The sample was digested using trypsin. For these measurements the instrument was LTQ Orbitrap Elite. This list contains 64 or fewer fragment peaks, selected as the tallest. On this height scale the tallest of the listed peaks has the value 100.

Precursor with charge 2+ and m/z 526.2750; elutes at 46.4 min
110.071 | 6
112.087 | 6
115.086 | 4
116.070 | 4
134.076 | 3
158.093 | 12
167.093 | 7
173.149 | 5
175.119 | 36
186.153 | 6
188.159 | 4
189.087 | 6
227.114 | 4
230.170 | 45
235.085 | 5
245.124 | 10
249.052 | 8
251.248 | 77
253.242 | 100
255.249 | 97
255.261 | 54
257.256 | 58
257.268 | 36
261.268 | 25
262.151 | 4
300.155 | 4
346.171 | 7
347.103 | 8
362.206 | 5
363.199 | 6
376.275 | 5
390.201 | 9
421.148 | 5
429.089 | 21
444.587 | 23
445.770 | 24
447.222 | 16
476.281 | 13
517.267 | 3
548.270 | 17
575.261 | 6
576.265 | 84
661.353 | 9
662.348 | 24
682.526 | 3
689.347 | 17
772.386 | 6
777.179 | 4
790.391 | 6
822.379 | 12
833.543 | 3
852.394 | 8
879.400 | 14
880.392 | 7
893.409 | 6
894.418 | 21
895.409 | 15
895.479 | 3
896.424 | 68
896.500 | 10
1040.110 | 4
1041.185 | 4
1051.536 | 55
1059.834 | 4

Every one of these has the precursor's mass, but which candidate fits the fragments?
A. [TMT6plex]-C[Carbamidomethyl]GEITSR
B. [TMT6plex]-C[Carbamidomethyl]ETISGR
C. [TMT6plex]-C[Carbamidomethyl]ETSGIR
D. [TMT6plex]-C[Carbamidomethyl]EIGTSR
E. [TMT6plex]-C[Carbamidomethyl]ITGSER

A - [TMT6plex]-C[Carbamidomethyl]GEITSR.

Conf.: 0.99
Marked peaks: {"175.12": "y1", "262.15": "y2", "363.20": "y3", "476.28": "y4", "662.35": "y6", "390.20": "b1", "447.22": "b2", "576.27": "b3", "689.35": "b4", "790.39": "b5", "158.09": "y1-NH3", "245.12": "y2-NH3", "346.17": "y3-NH3", "772.39": "b5-H2O", "362.21": "a1", "548.27": "a3", "661.35": "a4", "517.27": "parent-H2O++", "1051.54": "parent", "300.16": "GEI internal", "112.09": "imm R-NH3", "230.17": "whole tag"}